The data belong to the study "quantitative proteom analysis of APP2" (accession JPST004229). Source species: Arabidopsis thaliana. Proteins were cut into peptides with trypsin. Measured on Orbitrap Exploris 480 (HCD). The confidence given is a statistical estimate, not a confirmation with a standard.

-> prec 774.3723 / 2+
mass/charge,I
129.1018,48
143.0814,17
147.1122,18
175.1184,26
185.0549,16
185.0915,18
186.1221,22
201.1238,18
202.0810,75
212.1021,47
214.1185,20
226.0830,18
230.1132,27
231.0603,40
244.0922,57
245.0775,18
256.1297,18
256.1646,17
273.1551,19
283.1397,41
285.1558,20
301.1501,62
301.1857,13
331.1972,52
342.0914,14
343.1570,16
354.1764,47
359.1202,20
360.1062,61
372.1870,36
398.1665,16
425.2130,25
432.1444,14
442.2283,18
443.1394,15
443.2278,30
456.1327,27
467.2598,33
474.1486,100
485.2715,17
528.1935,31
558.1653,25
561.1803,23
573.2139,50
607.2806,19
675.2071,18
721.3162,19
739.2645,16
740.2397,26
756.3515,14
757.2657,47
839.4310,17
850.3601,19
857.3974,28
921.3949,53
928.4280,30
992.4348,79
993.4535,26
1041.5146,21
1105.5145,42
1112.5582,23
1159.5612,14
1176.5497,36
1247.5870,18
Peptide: AASAAALAAENM[+15.9949]EPSK, 99%
Modifications: oxidation on M12 | Mass error: +0.2 ppm | Observed mass: 1546.730 Da | Order taken from the database: M12-E13, P14-S15
Matched peaks: 992.4348 (y9+), 301.1501 (b4+), 921.3949 (y8+), 331.1972 (y3+), 129.1018 (y1-H2O+), 212.1021 (b3-H2O+), 354.1764 (b5-H2O+), 1105.5145 (y10+), 283.1397 (b4-H2O+), 372.1870 (b5+), 1176.5497 (y11+), 443.2278 (b6+), 857.3974 (y8-CH4SO+), 230.1132 (b3+), 425.2130 (b6-H2O+), 1112.5582 (y11-CH4SO+), 1041.5146 (y10-CH4SO+), 214.1185 (AAA internal), 607.2806 (y5+), 721.3162 (y6+), 273.1551 (a4+), 850.3601 (y7+), 147.1122 (y1+), 442.2283 (y4-H2O+), 1247.5870 (y12+), 256.1646 (AAL internal), 143.0814 (b2+)